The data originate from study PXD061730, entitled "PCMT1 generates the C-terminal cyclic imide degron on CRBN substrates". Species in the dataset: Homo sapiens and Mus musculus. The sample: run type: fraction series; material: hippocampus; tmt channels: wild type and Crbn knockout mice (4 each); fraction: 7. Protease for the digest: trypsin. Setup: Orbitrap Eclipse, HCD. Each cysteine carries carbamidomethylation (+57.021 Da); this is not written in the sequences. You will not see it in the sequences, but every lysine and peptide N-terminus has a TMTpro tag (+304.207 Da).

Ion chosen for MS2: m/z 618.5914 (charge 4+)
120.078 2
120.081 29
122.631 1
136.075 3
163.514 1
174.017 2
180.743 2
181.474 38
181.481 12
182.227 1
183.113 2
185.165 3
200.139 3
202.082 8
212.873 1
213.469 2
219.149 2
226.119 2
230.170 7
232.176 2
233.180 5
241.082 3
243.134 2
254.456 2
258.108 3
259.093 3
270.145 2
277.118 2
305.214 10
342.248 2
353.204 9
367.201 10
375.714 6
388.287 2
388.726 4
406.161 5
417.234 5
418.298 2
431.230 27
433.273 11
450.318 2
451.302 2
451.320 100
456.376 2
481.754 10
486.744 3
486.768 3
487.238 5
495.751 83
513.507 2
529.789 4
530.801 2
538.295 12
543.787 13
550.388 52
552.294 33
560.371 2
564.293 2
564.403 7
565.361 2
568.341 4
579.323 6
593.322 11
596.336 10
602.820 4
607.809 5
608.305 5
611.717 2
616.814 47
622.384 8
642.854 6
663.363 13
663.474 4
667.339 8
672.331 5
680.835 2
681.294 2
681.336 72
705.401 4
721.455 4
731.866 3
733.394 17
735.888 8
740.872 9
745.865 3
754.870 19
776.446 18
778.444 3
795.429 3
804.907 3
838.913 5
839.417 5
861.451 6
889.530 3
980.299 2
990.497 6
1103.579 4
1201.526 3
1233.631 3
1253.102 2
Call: QYHQEIEEFVSNLVK
Reliability: 0.99
Monoisotopic mass: 2470.3353 Da; Error: +0.5 ppm; Cleavages seen: 12 of 14; Measured neutral mass: 2470.336 Da; Residues whose order the peaks leave open: V10-N12
Fragment assignments:
- 120.08: imm. F
- 136.08: imm. Y
- 202.08: internal-SN
- 241.08: internal-EE-H2O
- 243.13: internal-EI
- 258.11: internal-QE
- 259.09: internal-EE
- 277.12: internal-EF
- 305.21: whole tag
- 367.20: b3++
- 406.16: internal-EEF
- 431.23: b4++
- 433.27: b1+
- 451.32: y1+
- 486.74: b5-H2O++
- 487.24: b5-NH3++
- 495.75: b5++
- 550.39: y2+
- 552.29: b6++
- 568.34: a2+
- 596.34: b2+
- 607.81: b7-H2O++
- 608.31: b7-NH3++
- 616.81: b7++
- 663.47: y3+
- 672.33: b8-H2O++
- 681.34: b8++
- 705.40: a3+
- 733.39: b3+
- 745.87: b9-H2O++
- 754.87: b9++
- 838.91: b11-H2O++
- 839.42: b11-H2O++ isotope
- 861.45: b4+
- 990.50: b5+
- 1103.58: b6+